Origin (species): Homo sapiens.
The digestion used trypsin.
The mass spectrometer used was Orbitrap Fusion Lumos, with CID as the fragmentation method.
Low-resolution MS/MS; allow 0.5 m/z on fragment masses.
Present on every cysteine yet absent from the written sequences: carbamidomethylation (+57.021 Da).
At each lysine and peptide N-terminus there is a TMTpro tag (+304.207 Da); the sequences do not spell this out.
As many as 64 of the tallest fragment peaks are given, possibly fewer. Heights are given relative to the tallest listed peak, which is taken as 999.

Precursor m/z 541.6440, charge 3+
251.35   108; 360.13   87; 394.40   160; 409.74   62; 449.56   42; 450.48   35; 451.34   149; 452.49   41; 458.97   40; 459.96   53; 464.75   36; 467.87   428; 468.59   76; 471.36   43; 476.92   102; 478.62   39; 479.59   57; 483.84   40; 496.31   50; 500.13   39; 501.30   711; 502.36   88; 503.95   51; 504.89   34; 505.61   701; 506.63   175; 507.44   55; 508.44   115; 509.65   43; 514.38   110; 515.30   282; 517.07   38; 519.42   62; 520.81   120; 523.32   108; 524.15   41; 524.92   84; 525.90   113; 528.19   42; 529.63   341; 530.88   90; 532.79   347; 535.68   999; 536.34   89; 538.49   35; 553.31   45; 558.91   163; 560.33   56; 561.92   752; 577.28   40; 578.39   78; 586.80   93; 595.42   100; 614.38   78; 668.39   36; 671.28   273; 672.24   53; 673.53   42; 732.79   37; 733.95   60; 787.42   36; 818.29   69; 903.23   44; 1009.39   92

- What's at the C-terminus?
  It is arginine (R).

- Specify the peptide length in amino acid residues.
  Residue count: 13.

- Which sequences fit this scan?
  - VGVGTSFGLPQTR (99%)

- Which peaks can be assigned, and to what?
  535.68 parent-H2O^3+, 561.92 b9^2+, 501.30 y4, 505.61 b8^2+, 467.87 b7-H2O^2+, 671.28 y6, 394.40 b6-H2O^2+, 251.35 y4^2+, 523.32 y10-H2O^2+, 476.92 b7^2+, 1009.39 b8, 502.36 y4 isotope, 614.38 y5, 818.29 y7, 409.74 y7^2+, 560.33 b3, 672.24 y6 isotope, 503.95 y9^2+, 787.42 b6-H2O